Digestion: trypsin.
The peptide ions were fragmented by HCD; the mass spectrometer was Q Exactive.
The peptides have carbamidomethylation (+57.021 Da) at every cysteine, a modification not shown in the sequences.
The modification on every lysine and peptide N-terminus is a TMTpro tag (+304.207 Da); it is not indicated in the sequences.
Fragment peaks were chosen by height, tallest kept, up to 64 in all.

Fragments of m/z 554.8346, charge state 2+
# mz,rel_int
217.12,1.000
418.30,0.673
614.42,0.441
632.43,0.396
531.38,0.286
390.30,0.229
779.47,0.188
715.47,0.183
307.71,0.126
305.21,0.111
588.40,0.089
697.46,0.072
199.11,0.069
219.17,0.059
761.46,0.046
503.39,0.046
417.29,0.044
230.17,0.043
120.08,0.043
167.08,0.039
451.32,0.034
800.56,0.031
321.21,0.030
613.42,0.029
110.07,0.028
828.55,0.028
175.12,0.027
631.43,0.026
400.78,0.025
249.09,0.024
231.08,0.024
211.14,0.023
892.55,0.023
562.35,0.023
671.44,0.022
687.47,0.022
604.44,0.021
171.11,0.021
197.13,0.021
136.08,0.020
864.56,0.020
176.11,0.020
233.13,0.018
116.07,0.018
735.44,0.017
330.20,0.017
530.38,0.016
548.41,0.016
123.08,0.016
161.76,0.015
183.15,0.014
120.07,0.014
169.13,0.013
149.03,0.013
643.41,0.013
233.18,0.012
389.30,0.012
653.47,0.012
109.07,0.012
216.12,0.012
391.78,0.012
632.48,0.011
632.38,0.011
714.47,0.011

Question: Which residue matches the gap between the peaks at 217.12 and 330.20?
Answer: The spacing comes out at 113.08. That corresponds to leucine or isoleucine (L/I), residue mass 113.08.

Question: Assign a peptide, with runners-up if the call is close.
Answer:
* IITM[Oxidation]LPT [very likely]

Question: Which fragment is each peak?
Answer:
y1	120.07
y2	217.12
y3	330.20
b1	418.30
b2	531.38
b3	632.43
b4	779.47
b5	892.55
y2-18	199.11
b3-18	614.42
b4-64	715.47
b4-18	761.46
b5-64	828.55
a1	390.30
a2	503.39
a3	604.44
a5	864.56
int. LP-28	183.15
int. LP	211.14
int. TM[Oxidation]-18	231.08
int. TM[Oxidation]	249.09
intact tag	305.21

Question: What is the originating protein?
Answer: 3-hydroxyisobutyrate dehydrogenase, mitochondrial (HIBADH, P31937), residues 99 to 105; it is shared, with other genes numbering 1.

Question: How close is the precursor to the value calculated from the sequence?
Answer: Calc. m/z 554.8340, error +1.1 ppm.

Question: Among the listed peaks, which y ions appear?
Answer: y1, y2 and y3.